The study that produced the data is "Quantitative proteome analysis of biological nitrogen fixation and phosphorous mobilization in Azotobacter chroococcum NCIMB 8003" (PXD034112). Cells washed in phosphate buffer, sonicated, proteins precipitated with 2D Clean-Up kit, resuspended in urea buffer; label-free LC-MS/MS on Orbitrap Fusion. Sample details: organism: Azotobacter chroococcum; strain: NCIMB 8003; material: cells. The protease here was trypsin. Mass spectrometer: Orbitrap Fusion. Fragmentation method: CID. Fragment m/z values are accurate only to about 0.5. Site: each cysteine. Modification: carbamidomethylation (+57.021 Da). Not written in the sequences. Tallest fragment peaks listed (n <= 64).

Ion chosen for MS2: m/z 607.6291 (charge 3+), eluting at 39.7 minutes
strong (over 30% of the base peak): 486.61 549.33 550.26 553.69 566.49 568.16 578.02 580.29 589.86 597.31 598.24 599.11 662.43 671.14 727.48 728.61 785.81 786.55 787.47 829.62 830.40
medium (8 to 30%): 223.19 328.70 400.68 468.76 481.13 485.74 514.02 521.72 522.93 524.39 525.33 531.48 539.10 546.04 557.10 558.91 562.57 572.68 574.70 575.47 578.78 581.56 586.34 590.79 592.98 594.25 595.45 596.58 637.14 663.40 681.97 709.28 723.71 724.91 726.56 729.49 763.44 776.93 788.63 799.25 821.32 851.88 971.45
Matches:
1. YSDDWQRAHLYNPR (99%)
Molecular formula: C81H113N25O24
Monoisotopic mass: 1819.8390 Da
Share of listed intensity explained: 29%
Residues the ladder does not order: R7-A8, Y11-R14
What each peak is: 549.33: y(4), 662.43: y(5), 799.25: y(6), 514.02: y(8) 2+, 578.02: y(9) 2+, 671.14: y(10) 2+, 785.81: y(12) 2+, 829.62: y(13) 2+, 481.13: b(4), 580.29: b(9) 2+, 637.14: b(10) 2+, 223.19: a(2), 663.40: y(5) M+1